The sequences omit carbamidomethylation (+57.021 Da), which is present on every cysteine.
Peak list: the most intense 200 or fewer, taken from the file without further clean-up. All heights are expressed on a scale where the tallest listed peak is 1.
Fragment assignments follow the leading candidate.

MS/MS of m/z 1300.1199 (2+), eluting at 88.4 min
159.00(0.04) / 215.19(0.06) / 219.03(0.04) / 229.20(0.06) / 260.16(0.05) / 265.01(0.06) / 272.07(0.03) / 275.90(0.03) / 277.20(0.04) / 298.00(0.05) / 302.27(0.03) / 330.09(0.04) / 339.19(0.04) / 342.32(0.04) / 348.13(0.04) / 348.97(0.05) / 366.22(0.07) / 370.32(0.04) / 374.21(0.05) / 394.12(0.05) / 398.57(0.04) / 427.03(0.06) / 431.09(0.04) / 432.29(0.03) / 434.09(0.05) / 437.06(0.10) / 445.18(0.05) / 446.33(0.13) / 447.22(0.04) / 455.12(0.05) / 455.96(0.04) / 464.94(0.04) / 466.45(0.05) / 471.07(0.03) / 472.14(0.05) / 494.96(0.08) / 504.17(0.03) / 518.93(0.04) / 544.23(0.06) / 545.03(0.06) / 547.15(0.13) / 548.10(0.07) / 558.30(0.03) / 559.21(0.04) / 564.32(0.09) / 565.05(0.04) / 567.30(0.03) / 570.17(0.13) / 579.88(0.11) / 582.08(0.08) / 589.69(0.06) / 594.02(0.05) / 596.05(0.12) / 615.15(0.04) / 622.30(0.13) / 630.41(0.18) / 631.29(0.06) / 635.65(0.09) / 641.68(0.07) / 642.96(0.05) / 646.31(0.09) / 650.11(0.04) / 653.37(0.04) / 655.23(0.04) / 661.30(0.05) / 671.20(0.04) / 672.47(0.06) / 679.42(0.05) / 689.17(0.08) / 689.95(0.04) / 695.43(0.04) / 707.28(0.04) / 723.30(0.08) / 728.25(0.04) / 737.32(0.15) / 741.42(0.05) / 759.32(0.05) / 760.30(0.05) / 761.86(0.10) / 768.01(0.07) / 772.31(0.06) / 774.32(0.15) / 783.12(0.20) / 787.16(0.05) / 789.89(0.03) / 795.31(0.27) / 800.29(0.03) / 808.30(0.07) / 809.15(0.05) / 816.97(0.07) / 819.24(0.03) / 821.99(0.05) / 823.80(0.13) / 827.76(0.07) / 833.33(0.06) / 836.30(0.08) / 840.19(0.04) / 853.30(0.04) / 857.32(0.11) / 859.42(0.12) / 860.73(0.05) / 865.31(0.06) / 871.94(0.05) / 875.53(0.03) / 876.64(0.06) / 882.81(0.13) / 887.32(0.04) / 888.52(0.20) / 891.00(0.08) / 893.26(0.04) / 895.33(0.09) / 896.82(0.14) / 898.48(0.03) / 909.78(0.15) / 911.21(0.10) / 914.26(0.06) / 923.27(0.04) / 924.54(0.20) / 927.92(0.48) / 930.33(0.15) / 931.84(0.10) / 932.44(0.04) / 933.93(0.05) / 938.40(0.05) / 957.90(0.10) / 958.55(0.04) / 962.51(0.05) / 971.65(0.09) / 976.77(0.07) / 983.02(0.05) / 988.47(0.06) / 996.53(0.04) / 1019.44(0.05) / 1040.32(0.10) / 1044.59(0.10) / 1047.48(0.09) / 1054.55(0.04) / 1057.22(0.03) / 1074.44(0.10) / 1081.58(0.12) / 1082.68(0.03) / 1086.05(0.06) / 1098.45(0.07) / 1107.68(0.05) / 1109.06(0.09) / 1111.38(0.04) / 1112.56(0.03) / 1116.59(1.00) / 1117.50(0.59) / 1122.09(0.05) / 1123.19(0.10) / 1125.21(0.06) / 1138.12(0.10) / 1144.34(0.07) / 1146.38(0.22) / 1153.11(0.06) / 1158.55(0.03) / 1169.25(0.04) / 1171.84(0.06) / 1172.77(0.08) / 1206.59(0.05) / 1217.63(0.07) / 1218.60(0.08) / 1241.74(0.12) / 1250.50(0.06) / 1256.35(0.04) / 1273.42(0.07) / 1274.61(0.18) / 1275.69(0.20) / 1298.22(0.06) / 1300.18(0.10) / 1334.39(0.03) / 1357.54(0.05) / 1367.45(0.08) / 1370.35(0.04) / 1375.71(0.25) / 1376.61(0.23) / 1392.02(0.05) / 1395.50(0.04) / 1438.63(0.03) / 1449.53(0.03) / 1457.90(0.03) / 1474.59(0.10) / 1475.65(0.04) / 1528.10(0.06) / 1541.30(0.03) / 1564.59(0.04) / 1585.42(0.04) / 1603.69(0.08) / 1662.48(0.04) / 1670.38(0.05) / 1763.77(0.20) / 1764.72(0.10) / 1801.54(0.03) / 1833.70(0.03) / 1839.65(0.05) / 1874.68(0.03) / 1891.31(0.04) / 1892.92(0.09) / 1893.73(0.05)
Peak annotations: 260.16 y2+ | 446.33 y3+ | 547.15 y4+ | 646.31 y5+ | 1019.44 y8+ | 1116.59 y9+ | 1217.63 y10+ | 1274.61 y11+ | 1375.71 y12+ | 1763.77 y15+ | 1892.92 y16+ | 707.28 b6+ | 836.30 b7+ | 348.13 b3-H2O+ | 808.30 a7+ | 159.00 imm(W) | 1117.50 y9+ isotope | 1376.61 y12+ isotope | 1764.72 y15+ isotope | 1893.73 y16+ isotope
Candidate peptides:
  YSDVELECEVTGTPPFEVTWLK	0.99
Modifications: only the fixed ones; Molecular formula: C118H175N25O39S; Calculated monoisotopic mass: 2598.2200 Da; Intensity explained: 22%; Cleavages seen: 11 of 21; Species: Homo sapiens; Neutral mass: 2598.225 Da; Residues whose order the peaks leave open: Y1-L6, C8-V10, P15-E17, L21-K22

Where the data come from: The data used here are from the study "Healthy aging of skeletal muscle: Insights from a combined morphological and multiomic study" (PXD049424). Species sampled: Homo sapiens. Conditions of this sample: material: skeletal muscle biopsy; clinical group: healthy (no neuromuscular disorder); extract: whole tissue protein lysate, tryptic digest. Cleaved with trypsin. Instrument: Orbitrap Fusion Lumos (fragmentation by HCD). MS2 resolution: low (0.5 m/z tolerance).